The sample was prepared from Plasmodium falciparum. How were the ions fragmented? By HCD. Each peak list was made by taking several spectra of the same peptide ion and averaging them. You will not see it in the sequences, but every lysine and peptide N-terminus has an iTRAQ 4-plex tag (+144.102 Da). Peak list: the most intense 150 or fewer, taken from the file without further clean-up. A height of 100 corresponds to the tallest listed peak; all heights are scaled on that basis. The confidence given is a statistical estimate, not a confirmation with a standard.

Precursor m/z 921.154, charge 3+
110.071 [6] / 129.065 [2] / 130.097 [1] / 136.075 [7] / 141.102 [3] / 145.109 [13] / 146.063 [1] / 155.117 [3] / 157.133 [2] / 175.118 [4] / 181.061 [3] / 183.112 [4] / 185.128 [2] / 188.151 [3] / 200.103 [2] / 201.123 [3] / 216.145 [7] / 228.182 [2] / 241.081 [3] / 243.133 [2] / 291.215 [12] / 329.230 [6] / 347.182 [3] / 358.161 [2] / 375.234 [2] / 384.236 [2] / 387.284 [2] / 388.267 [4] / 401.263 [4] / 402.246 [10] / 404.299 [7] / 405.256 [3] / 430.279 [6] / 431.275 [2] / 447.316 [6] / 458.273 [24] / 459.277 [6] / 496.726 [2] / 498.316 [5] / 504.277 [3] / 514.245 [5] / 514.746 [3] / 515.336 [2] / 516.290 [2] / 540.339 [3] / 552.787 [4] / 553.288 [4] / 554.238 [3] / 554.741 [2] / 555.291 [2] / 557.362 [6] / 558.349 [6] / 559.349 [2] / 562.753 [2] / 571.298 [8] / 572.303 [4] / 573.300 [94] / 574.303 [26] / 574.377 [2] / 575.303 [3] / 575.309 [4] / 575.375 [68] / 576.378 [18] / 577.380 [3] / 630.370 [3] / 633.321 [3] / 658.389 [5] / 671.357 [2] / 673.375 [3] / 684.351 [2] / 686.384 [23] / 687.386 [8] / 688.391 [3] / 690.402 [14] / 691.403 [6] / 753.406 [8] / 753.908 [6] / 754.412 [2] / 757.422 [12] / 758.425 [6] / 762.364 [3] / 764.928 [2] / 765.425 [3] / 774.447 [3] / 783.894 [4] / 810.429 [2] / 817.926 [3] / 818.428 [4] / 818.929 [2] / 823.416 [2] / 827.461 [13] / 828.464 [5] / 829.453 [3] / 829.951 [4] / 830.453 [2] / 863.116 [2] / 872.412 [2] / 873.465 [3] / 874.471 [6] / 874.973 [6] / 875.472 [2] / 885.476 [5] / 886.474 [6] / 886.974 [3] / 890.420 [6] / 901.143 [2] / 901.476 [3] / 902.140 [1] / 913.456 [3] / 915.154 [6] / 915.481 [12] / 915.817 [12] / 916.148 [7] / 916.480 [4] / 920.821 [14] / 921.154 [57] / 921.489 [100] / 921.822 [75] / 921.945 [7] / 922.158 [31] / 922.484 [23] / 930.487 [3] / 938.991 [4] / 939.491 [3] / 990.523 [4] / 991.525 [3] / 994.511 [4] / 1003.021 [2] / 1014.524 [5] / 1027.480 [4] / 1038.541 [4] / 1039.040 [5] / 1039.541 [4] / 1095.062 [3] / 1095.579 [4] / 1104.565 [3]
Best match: ALEDLAQELEKENYHDQKR
Posterior probability: 99%
PTMs: only the fixed ones | Elemental formula: C111[13C]9H193N32[15N]3O39
Assigned peaks: imm H 110.071, imm Y 136.075, cleaved tag 145.109, LA-CO internal 157.133, y1+ 175.118, LA internal 185.128, a1+ 188.151, AQ internal 200.103, b1+ 216.145, LE internal 243.133, b2+ 329.230, LED internal 358.161, EK-H2O internal 384.236, QK internal 401.263, EK internal 402.246, a3+ 430.279, a3+ 13C 431.275, y2+ 447.316, b3+ 458.273, b3+ 13C 459.277, LEK internal 515.336, KEN internal 516.290, y7++ 552.787, y7++ 13C 553.288, b4-H2O+ 555.291, y3-H2O+ 557.362, y3-NH3+ 558.349, y3-NH3+ 13C 559.349, b4+ 573.300, b4+ 13C 574.303, b4+ 13C2 575.303, b4+ 13C2 575.309, y3+ 575.375, y3+ 13C 576.378, y3+ 13C2 577.380, a5+ 658.389, y4-NH3+ 673.375, b5+ 686.384, b5+ 13C 687.386, b5+ 13C2 688.391, y4+ 690.402, y4+ 13C 691.403, y9++ 753.406, y9++ 13C 753.908, y9++ 13C2 754.412, b6+ 757.422, b6+ 13C 758.425, b11++ 764.928, b11++ 13C 765.425, y5-NH3+ 810.429, y10++ 817.926, y10++ 13C 818.428, y10++ 13C2 818.929, y5+ 827.461, y5+ 13C 828.464, b12++ 829.453, b12++ 13C 829.951, b12++ 13C2 830.453, y11++ 874.471, y11++ 13C 874.973, y11++ 13C2 875.472, b7+ 885.476, b13++ 886.474, b13++ 13C 886.974, p-H2O+++ 915.154, p-NH3+++ 915.481, p-NH3+++ 13C 915.817, p-NH3+++ 13C2 916.148, p-NH3+++ 13C3 916.480, p+++ 921.154, p+++ 13C 921.489, p+++ 13C2 921.822, p+++ 13C3 922.158, y12-NH3++ 930.487, y12++ 938.991, y12++ 13C 939.491, y6+ 990.523, y6+ 13C 991.525, y13-NH3++ 994.511, y13++ 1003.021, b8+ 1014.524, y14++ 1038.541, y14++ 13C 1039.040, y14++ 13C2 1039.541, y7+ 1104.565